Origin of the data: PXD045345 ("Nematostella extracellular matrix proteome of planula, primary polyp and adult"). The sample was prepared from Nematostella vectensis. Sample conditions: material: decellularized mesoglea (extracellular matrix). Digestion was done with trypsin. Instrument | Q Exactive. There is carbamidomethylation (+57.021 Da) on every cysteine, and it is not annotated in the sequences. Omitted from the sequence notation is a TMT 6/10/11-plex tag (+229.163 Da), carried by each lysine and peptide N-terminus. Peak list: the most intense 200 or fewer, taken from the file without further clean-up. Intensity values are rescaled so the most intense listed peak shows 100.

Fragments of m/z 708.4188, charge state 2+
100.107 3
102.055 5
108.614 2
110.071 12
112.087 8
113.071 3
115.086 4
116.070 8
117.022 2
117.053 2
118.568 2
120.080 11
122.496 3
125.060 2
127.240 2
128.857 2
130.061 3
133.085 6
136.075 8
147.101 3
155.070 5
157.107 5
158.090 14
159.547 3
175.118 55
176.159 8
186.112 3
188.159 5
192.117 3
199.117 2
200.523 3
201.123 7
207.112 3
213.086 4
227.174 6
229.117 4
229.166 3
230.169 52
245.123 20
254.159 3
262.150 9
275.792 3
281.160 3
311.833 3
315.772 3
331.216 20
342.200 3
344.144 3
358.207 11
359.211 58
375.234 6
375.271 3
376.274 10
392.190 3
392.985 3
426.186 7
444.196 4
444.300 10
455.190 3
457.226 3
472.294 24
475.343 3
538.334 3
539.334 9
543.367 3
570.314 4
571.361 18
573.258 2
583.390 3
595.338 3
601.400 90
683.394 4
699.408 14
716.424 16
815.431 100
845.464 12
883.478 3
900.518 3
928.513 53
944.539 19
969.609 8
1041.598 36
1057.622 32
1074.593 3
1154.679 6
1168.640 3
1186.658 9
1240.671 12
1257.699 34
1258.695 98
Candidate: EIVEDLLISR, secure
Mods: only the fixed ones
Precursor error: -0.3 ppm
Explained intensity: 66%
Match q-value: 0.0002
Protein: PPM-type phosphatase domain-containing protein (NEMVEDRAFT_v1g100712, A7S1G8)
Position in protein: 71-80
Precursor neutral mass: 1414.823 Da
Residues the ladder does not order: none
Peak annotations:
mz,ion
175.118,y1
262.150,y2
375.234,y3
601.400,y5
716.424,y6
845.464,y7
944.539,y8
1057.622,y9
359.211,b1
472.294,b2
571.361,b3
815.431,b5
928.513,b6
1041.598,b7
1154.679,b8
157.107,y1-H2O
158.090,y1-NH3
245.123,y2-NH3
358.207,y3-NH3
583.390,y5-H2O
331.216,a1
444.300,a2
543.367,a3
900.518,a6
699.408,prec-H2O²⁺
201.123,int(IS)
227.174,int(LL)
229.117,int(VE)
342.200,int(IVE)
344.144,int(VED)
457.226,int(IVED)
102.055,Imm-E
112.087,Imm-R-NH3
230.169,tag ion